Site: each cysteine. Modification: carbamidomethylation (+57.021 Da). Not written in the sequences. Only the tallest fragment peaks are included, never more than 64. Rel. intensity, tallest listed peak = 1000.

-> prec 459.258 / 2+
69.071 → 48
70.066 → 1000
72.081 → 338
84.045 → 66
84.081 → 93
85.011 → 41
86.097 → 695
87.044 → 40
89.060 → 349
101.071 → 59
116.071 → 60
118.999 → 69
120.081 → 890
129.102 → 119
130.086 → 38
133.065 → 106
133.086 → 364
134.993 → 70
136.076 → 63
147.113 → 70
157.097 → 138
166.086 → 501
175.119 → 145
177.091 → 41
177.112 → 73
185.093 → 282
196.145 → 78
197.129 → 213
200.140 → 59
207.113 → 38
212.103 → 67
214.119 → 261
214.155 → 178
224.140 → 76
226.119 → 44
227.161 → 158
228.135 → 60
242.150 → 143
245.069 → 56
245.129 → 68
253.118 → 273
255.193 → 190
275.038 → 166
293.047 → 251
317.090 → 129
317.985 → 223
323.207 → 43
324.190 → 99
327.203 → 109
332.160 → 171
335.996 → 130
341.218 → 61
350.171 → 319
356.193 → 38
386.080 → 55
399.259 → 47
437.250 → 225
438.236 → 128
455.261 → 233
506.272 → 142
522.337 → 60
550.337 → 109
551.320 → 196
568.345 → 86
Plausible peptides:
  QIVNIPSF | almost certain
Chemical formula: C43H68N10O12
Monoisotopic mass: 916.5018 Da
Intensity explained: 63%
Bonds covered: 6 of 7
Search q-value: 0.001
Neutral mass: 916.501 Da
Order taken from the database: Q1-I2
Interpreted peaks: imm P = 70.066, imm V = 72.081, imm Q-NH3 = 84.045, imm L/I = 86.097, a1 = 101.071, imm F = 120.081, int(PS-CO) = 157.097, y1 = 166.086, int(PS) = 185.093, int(NI-CO) = 200.140, int(VN) = 214.119, a2 = 214.155, b2-H2O = 224.140, int(NI) = 228.135, b2 = 242.150, y2 = 253.118, b3-H2O = 323.207, b3-NH3 = 324.190, int(IVN) = 327.203, y3-H2O = 332.160, b3 = 341.218, y3 = 350.171, b4-H2O = 437.250, b4-NH3 = 438.236, b4 = 455.261, b5-H2O = 550.337, b5-NH3 = 551.320, b5 = 568.345

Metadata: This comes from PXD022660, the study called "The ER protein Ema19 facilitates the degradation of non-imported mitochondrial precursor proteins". The study covers Chlamydomonas reinhardtii and Saccharomyces cerevisiae. Recorded for this sample: material: cell lysate; medium: full medium with 2% glucose; extract: GFP-Trap co-immunoprecipitation, on-bead tryptic digest. Digest: trypsin. The spectra were recorded on Q Exactive HF. Fragment m/z values are singly charged equivalents where a charge could be assigned, and as recorded otherwise.